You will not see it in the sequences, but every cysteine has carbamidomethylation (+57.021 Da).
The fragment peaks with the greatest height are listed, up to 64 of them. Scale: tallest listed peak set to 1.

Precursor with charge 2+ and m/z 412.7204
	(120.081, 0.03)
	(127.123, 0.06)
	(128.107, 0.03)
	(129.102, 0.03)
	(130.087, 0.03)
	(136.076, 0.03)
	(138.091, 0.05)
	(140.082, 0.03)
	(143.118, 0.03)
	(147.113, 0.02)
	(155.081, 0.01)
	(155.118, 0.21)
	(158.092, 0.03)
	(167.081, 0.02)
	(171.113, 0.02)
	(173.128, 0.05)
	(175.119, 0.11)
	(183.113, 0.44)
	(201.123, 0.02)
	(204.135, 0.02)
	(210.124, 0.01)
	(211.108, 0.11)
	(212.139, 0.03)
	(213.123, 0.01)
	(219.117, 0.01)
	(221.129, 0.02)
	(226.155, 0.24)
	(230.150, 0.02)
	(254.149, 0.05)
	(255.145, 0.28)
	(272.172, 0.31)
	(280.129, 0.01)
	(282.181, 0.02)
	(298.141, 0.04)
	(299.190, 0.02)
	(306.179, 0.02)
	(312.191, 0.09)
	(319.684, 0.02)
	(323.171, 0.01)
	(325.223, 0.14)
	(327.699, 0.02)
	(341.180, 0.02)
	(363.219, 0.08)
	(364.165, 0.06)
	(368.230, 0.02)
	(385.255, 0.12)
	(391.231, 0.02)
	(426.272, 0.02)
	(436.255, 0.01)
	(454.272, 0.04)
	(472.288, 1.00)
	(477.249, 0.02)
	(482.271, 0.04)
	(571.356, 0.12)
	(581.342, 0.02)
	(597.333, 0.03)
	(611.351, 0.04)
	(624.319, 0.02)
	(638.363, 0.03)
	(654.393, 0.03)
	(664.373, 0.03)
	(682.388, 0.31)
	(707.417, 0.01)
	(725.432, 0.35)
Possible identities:
1. VTFICGK	probable
Elemental formula: C37H61N9O10S | Calculated mass: 823.4262 Da | Precursor mass error: +0.0 ppm | Backbone bonds with an ion: 5 of 6 | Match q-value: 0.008 | Protein match: Acetyl-CoA carboxylase (CUT6, A0A9P8NP38) | Protein positions: 1280-1286 | Neutral mass: 823.426 Da | Stretches of unproven order: V1-T2
Peak annotations: 120.081 -> imm F, 129.102 -> y1-H2O, 130.087 -> y1-NH3, 147.113 -> y1, 173.128 -> a2, 183.113 -> b2-H2O, 201.123 -> b2, 204.135 -> y2, 364.165 -> y3, 477.249 -> y4, 624.319 -> y5

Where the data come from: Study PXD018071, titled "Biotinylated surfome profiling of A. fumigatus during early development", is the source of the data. The sample was sourced from Aspergillus fumigatus CEA10. The sample: strain: CEA10; extract: SDS buffer extract. Enzymatic digestion was performed using trypsin. Measurements were performed with Q Exactive HF as the instrument.